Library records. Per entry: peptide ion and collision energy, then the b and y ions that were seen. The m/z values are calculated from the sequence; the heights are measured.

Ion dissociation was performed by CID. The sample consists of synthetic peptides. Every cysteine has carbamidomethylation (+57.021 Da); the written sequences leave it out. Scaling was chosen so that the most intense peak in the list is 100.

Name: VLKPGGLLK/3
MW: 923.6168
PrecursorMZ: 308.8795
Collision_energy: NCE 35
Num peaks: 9
130.602 1 y2++
147.113 1 y1+
213.160 6 b2+
292.692 2 y6++
333.221 1 b7++
356.739 63 y7++
389.763 1 b8++
413.281 100 y8++
584.377 16 y6+

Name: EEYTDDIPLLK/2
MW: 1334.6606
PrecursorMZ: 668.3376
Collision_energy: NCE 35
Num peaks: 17
259.092 4 b2+
260.197 3 y2+
373.281 2 y3+
422.156 2 b3+
457.763 2 y8++
470.334 100 y4+
523.203 1 b4+
539.295 18 y9++
583.418 13 y5+
638.230 2 b5+
698.445 21 y6+
753.257 2 b6+
813.472 32 y7+
866.341 12 b7+
914.519 27 y8+
1077.583 16 y9+
1189.562 3 b10+

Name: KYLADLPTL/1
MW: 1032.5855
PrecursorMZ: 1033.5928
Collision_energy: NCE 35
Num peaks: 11
330.202 3 y3+
405.250 4 b3+
443.286 2 y4+
476.287 7 b4+
558.313 2 y5+
591.314 20 b5+
704.398 100 b6+
742.435 3 y7+
801.451 4 b7+
902.498 14 b8+
905.498 3 y8+

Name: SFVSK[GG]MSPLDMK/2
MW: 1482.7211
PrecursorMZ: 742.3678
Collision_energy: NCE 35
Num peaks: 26
235.108 15 b2+
278.153 36 y2+
334.176 10 b3+
393.180 16 y3+
411.198 5 y7++
421.208 6 b4+
441.213 1 b7++
506.264 5 y4+
532.267 13 y8++
546.281 1 b9++
575.783 50 y9++
603.317 89 y5+
625.318 96 y10++
663.346 33 b5+
669.315 9 b11++
690.349 100 y6+
794.387 42 b6+
821.390 81 y7+
881.419 41 b7+
978.471 3 b8+
1063.527 19 y8+
1091.555 16 b9+
1150.559 46 y9+
1206.582 52 b10+
1249.628 6 y10+
1337.623 15 b11+

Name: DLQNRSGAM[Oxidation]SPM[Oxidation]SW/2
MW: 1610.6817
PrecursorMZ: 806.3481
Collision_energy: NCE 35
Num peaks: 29
292.129 7 y2+
357.177 5 b3+
439.165 6 y3+
471.220 3 b4+
536.217 66 y4+
538.743 2 b10++
571.242 2 y10++
587.269 5 b11++
623.249 85 y5+
627.321 54 b5+
628.263 14 y11++
660.787 41 b12++
692.293 34 y12++
704.303 82 b13++
714.353 30 b6+
748.835 13 y13++
770.285 29 y6+
771.374 27 b7+
841.322 13 y7+
842.411 34 b8+
898.343 21 y8+
985.375 34 y9+
989.447 100 b9+
1076.479 88 b10+
1141.476 10 y10+
1173.532 2 b11+
1255.519 17 y11+
1320.567 15 b12+
1407.599 2 b13+

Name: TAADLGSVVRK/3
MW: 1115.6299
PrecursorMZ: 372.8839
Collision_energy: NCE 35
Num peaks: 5
173.092 9 b2+
379.748 5 y7++
437.261 3 y8++
472.780 100 y9++
508.298 13 y10++

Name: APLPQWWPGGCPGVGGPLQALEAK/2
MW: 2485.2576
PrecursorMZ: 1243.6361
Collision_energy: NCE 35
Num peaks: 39
460.277 2 y4+
507.293 2 b5+
531.314 3 y5+
570.325 3 y12++
659.372 3 y6+
693.372 5 b6+
755.888 1 y16++
772.456 2 y7+
804.414 5 y17++
869.509 4 y8+
879.451 27 b7+
897.454 4 y18++
926.531 6 y9+
976.504 4 b8+
983.552 23 y10+
990.493 4 y19++
1033.525 1 b9+
1054.523 2 y20++
1082.620 4 y11+
1090.547 7 b10+
1103.049 70 y21++
1139.642 3 y12+
1159.591 15 y22++
1208.118 5 y23++
1236.695 3 y13+
1250.578 3 b11+
1347.630 1 b12+
1396.725 4 y14+
1404.652 2 b13+
1453.747 5 y15+
1503.720 13 b14+
1510.768 6 y16+
1560.742 3 b15+
1607.821 100 y17+
1617.763 3 b16+
1793.900 15 y18+
1827.900 2 b18+
1955.958 3 b19+
1979.980 3 y19+

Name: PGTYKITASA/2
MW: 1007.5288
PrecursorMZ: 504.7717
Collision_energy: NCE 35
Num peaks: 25
155.081 9 b2+
177.087 33 y2+
248.124 14 y3+
256.129 14 b3+
274.147 3 b5++
295.679 6 y6++
330.689 10 b6++
349.172 20 y4+
377.211 6 y7++
381.213 11 b7++
416.732 33 b8++
419.193 69 b4+
427.735 11 y8++
456.245 6 y9++
460.248 100 b9++
462.256 26 y5+
547.287 30 b5+
590.351 37 y6+
660.372 40 b6+
753.414 44 y7+
761.419 41 b7+
832.456 77 b8+
854.462 57 y8+
911.483 47 y9+
919.488 10 b9+

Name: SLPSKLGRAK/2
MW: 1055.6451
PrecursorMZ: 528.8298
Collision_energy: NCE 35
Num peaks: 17
201.123 2 b2+
336.729 1 y6++
380.245 1 y7++
385.208 2 b4+
420.259 18 b8++
428.772 100 y8++
431.272 6 y4+
455.777 2 b9++
485.314 3 y9++
513.303 2 b5+
544.357 8 y5+
626.387 2 b6+
672.452 3 y6+
683.409 2 b7+
759.484 3 y7+
839.510 1 b8+
856.536 8 y8+

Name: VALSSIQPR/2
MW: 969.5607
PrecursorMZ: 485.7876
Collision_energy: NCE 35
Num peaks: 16
171.113 22 b2+
175.119 3 y1+
272.172 62 y2+
284.197 26 b3+
371.229 17 b4+
400.230 47 y3+
400.735 100 y7++
436.253 6 y8++
458.261 19 b5+
513.314 40 y4+
571.345 19 b6+
600.346 48 y5+
687.378 88 y6+
699.404 40 b7+
800.462 63 y7+
871.500 5 y8+

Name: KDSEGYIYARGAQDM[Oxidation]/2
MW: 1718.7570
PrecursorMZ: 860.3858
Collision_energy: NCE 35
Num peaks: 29
244.129 1 b2+
281.080 1 y2+
409.139 2 y3+
460.204 3 b4+
517.225 1 b5+
537.197 2 y5+
630.788 1 y11++
656.320 2 b12++
680.289 8 b6+
693.298 7 y6+
720.349 8 b13++
738.825 1 y13++
764.336 16 y7+
777.863 100 b14++
793.373 16 b7+
796.338 3 y14++
927.399 32 y8+
956.436 8 b8+
1027.473 5 b9+
1040.483 20 y9+
1183.574 8 b10+
1203.546 5 y10+
1260.568 15 y11+
1311.633 9 b12+
1389.610 2 y12+
1439.691 2 b13+
1476.642 10 y13+
1554.718 1 b14+
1591.669 6 y14+

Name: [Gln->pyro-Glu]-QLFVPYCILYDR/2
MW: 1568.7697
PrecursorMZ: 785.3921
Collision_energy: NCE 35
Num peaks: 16
372.192 12 b3+
453.209 4 y3+
471.260 27 b4+
550.266 15 y8++
566.293 4 y4+
568.313 2 b5+
599.800 11 y9++
673.334 3 y10++
679.377 2 y5+
729.876 1 y11++
731.376 2 b6+
839.408 3 y6+
1004.491 2 b8+
1099.524 100 y8+
1117.575 3 b9+
1280.638 1 b10+

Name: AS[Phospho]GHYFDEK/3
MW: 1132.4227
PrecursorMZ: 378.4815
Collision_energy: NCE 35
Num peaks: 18
147.113 5 y1+
217.065 3 b4++
239.043 2 b2+
269.629 1 y4++
276.155 74 y2+
298.597 3 b5++
351.161 18 y5++
372.131 16 b6++
391.182 4 y3+
419.690 2 y6++
429.645 100 b7++
433.123 4 b4+
448.201 9 y7++
494.166 8 b8++
531.700 27 y8++
538.251 5 y4+
596.186 1 b5+
701.314 3 y5+

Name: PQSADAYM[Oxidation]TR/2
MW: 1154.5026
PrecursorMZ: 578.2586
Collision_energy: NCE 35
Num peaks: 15
226.119 27 b2+
276.167 3 y2+
313.151 9 b3+
384.188 5 b4+
423.202 6 y3+
499.215 22 b5+
529.732 5 y9++
570.252 67 b6+
586.265 11 y4+
657.302 34 y5+
733.315 2 b7+
772.329 21 y6+
843.367 18 y7+
930.399 100 y8+
1058.457 4 y9+